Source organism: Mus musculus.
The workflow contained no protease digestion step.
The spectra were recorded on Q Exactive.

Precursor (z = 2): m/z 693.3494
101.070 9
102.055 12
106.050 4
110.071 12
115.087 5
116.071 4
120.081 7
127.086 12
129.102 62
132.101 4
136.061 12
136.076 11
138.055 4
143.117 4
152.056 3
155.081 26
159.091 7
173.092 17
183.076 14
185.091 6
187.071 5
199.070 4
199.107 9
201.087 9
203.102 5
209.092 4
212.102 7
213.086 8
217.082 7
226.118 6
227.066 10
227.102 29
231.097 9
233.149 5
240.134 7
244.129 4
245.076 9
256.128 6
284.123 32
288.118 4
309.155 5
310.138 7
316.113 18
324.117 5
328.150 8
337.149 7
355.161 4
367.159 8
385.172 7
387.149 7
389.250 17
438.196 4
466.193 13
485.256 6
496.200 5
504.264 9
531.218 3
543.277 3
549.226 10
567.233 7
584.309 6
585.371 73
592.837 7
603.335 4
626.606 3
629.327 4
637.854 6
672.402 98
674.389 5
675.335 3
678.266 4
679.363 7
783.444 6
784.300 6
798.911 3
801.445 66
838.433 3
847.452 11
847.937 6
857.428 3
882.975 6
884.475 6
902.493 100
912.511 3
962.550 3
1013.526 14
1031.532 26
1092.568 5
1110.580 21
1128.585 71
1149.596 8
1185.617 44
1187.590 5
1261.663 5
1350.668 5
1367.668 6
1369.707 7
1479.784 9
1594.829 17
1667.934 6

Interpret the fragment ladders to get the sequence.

At charge 2+, a precursor m/z of 693.3494 gives a neutral mass of 1384.684 Da.

Take water plus a proton (19.018) as the start and read the y series from the C-terminus:
y1 132.101: +113.083 = L/I
y2 233.149: +101.048 = T
y3 389.250: +156.101 = R
y5 585.371: +196.121 = maybe P + V; order not shown
y6 672.402: +87.031 = S
y7 801.445: +129.043 = E
y8 902.493: +101.048 = T
y9 1031.532: +129.039 = E
y10 1128.585: +97.053 = P
y11 1185.617: +57.032 = G
Step from the last y ion to MH+: 200.07 = maybe A + E; order not shown

b series, read from the N-terminus, beginning at a proton (1.007):
b2 201.087: +200.080 = maybe A + E; order not shown
b4 355.161: +154.074 = maybe G + P; order not shown

Result: [gap 200.080]GPETES[gap 196.121]RTL, incomplete where a mass is shown. Any L could be I.

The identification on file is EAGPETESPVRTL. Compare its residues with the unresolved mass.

EA weighs 200.080, for the gap of 200.080.
PV weighs 196.121, for the gap of 196.121.
The peptide's calculated mass is 1384.683 Da.

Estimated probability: 99%
Fragment assignments:
  102.055 a1
  127.086 int GP-CO
  132.101 y1
  155.081 int GP
  173.092 a2
  183.076 b2-H2O
  185.091 int SP
  199.070 int ES-H2O
  199.107 int PE-CO
  201.087 b2
  203.102 int ET-CO
  209.092 int PE-H2O
  213.086 int ET-H2O
  217.082 int ES
  226.118 int AGP
  227.102 int PE
  231.097 int ET
  233.149 y2
  284.123 int GPE
  310.138 int PET-H2O
  328.150 int PET
  337.149 b4-H2O
  355.161 b4
  385.172 int GPET
  389.250 y3
  466.193 b5-H2O
  585.371 y5
  672.402 y6
  801.445 y7
  884.475 y8-H2O
  902.493 y8
  1013.526 y9-H2O
  1031.532 y9
  1110.580 y10-H2O
  1128.585 y10
  1185.617 y11